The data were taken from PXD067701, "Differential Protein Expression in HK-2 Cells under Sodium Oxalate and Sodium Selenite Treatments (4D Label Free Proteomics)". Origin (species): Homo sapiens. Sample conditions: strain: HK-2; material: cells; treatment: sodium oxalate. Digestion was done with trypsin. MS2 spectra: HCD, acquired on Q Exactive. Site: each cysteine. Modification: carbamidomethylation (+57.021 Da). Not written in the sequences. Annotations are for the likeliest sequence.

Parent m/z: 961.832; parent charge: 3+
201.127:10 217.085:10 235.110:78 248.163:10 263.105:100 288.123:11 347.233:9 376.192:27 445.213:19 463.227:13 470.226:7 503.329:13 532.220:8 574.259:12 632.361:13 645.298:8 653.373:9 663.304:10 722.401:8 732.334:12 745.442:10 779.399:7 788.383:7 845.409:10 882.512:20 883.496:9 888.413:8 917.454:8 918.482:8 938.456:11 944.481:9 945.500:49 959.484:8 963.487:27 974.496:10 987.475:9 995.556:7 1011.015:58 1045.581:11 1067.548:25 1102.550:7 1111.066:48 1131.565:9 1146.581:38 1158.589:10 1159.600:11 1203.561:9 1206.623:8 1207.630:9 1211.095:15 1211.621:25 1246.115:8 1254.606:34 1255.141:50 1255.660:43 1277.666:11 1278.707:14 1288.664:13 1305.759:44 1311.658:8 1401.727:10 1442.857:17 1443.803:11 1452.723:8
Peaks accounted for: 235.110 a2, 248.163 y2, 263.105 b2, 347.233 y3, 376.192 b3, 445.213 b4-H2O, 463.227 b4, 574.259 b5-H2O, 632.361 y6, 645.298 b6-H2O, 653.373 y12++, 663.304 b6, 732.334 b7-H2O, 745.442 y7, 845.409 b8-H2O, 882.512 y8, 945.500 y17++, 1011.015 y18++, 1067.548 y19++, 1102.550 y20-NH3++, 1111.066 y20++, 1146.581 y21++, 1211.095 y22++, 1246.115 y23-NH3++, 1254.606 y23++, 1305.759 y12
Best match: DFLSEASIMGQFDHPNVIHLEGVVTK
Posterior probability: 0.99
Chemical formula: C129H199N33O40S
Share of listed intensity explained: 59%
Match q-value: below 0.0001
Source protein: Ephrin type-B receptor 2 (EPHB2, P29323)
Position in protein: 666-691
Protein's organism: Homo sapiens
Measured neutral mass: 2882.474 Da